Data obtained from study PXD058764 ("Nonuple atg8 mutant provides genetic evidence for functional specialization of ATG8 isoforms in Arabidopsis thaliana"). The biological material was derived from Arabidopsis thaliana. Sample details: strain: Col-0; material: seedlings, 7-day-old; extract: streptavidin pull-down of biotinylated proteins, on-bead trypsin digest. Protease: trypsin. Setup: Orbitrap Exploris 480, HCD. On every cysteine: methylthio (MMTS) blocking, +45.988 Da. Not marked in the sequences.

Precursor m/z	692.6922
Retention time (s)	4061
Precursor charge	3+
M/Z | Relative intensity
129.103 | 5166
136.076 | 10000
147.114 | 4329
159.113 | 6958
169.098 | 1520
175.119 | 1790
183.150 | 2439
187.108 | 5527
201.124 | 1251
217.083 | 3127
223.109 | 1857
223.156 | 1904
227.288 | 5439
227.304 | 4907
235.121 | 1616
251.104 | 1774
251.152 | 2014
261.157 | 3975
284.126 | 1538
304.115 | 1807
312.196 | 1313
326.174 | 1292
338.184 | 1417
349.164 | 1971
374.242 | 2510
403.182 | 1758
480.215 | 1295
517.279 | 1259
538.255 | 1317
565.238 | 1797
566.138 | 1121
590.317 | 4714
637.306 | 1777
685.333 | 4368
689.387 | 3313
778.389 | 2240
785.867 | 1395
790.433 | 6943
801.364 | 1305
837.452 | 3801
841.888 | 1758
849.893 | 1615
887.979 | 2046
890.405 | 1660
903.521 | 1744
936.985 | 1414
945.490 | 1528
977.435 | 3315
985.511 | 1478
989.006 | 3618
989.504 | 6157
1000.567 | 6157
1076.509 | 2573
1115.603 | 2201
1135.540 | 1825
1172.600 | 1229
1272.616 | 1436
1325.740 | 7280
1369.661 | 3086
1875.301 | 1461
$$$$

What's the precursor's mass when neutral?
2075.055 Da, which is the difference m/z − 1.00728 multiplied by 3.

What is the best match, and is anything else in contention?
VSDTPNHPLDPLTVSEINK (confidence 99%)

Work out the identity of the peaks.
y12 (1325.740), a2 (159.113), y7 (790.433), y18++ isotope (989.504), y9 (1000.567), b2 (187.108), y1-H2O (129.103), y5 (590.317), y1 (147.114), y2 (261.157), y15++ (837.452), y18++ (989.006), y6 (689.387), internal DT (217.083), b10 (1076.509), y3 (374.242), b15-H2O++ (778.389), y10 (1115.603), y16++ (887.979), internal PNH (349.164), internal SDT (304.115), b4 (403.182), y8 (903.521), internal HP (235.121), b3-H2O (284.126), y17++ (945.490), b2-H2O (169.098), y17-NH3++ (936.985), internal PLT (312.196), internal PLD (326.174), internal TV (201.124)

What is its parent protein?
Amine oxidase (T4C9.130, Q9STI2), residues 91 to 109 (shared; other genes: 5).

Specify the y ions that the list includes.
y1, y2, y3, y5, y6, y7, y8, y9, y10, y12, y15, y16, y17 and y18.